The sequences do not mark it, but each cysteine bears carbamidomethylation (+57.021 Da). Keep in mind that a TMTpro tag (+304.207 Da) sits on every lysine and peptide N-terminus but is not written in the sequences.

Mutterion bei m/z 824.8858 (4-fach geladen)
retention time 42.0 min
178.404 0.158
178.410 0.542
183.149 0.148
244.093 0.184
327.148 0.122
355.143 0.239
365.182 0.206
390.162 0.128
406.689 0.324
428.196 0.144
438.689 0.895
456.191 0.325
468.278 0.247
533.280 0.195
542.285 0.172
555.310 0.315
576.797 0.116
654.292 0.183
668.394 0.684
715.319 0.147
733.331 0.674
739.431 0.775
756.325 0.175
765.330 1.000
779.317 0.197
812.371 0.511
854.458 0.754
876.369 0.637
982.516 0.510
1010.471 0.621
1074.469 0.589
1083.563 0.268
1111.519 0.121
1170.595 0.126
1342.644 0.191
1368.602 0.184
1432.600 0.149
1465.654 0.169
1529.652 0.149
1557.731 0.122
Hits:
#1 YSLADQTSGDQSPLPPCTPTPPCAEM[Oxidation]R, probability 99%
Calculated monoisotopic mass: 3295.5120 Da
Backbone bonds with an ion: 15 of 26
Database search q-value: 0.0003
Precursor neutral mass: 3295.514 Da
Peak assignments:
244.093: int. DQ
355.143: int. PPC
390.162: y6++
406.689: y7-CH4SO++
438.689: y7++
456.191: int. PPCT
468.278: b1
555.310: b2
654.292: int. PPCTPT
668.394: b3
715.319: y6-CH4SO
733.331: y13-CH4SO++
739.431: b4
756.325: y13-H2O++
765.330: y13++
779.317: y6
812.371: y7-CH4SO
854.458: b5
876.369: y7
982.516: b6
1010.471: y9-CH4SO
1074.469: y9
1083.563: b7
1111.519: y10-CH4SO
1170.595: b8
1342.644: b10
1368.602: y12-CH4SO
1432.600: y12
1465.654: y13-CH4SO
1529.652: y13
1557.731: b12

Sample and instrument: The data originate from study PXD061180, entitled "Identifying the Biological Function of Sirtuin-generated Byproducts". The sample under study is from Homo sapiens. Protease for the digest: trypsin. Instrument and fragmentation method: Orbitrap Fusion Lumos, HCD.